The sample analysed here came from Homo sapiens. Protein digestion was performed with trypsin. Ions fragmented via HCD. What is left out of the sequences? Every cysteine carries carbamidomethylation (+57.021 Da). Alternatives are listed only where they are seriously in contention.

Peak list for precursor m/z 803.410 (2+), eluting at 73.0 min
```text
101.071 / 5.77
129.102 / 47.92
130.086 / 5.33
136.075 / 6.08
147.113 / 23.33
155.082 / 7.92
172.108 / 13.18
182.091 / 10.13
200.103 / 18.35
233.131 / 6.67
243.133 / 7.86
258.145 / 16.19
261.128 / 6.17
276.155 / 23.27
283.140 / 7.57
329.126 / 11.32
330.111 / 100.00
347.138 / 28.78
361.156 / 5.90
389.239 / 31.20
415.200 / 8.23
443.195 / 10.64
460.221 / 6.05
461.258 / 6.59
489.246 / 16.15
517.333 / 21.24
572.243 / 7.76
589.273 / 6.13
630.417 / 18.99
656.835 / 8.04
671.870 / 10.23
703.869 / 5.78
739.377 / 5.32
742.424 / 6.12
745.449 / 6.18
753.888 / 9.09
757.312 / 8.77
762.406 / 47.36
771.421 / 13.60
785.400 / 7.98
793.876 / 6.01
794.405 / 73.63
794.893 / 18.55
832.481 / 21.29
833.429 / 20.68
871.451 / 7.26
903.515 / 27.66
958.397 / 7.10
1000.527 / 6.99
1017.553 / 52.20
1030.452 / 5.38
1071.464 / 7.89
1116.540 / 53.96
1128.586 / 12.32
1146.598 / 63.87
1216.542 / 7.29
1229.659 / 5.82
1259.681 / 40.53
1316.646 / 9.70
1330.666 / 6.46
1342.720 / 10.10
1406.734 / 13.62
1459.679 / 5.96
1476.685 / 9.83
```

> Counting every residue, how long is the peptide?
Residues: 14.

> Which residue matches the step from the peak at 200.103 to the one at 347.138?
The two peaks differ by 147.035; this matches methionine (M) with oxidation, residue mass 147.035.

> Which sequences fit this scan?
QAM[Oxidation]LENASDIKLEK (prob. 99%)

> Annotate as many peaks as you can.
101.071 a1; 129.102 y1-H2O; 130.086 y1-NH3; 147.113 y1; 172.108 a2; 182.091 b2-H2O; 200.103 b2; 233.131 int M[Oxidation]L-CO; 243.133 int LE; 258.145 y2-H2O; 261.128 int M[Oxidation]L; 276.155 y2; 283.140 b3-CH4SO; 329.126 b3-H2O; 330.111 b3-NH3; 347.138 b3; 389.239 y3; 443.195 b4-NH3; 460.221 b4; 517.333 y4; 572.243 b5-NH3; 630.417 y5; 656.835 b12-H2O^2; 703.869 y12^2; 739.377 y13^2; 745.449 y6; 757.312 b7-NH3; 794.405 precursor-H2O^2; 794.893 precursor-NH3^2; 832.481 y7; 903.515 y8; 958.397 b9-H2O; 1000.527 y9-NH3; 1017.553 y9; 1128.586 y10-H2O; 1146.598 y10; 1259.681 y11; 1330.666 b12; 1342.720 y12-CH4SO

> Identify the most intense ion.
What appears at m/z 330.111 is b3-NH3, namely the first 3 residues (QAM), charge 1+ after loss of ammonia.

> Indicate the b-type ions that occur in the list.
b2, b3, b4 and b12.

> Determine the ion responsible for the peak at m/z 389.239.
The m/z 389.239 peak is y3, meaning the last 3 residues (LEK), charge 1+.

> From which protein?
ATP-binding cassette sub-family F member 1 (ABCF1, Q8NE71), residues 295 to 308.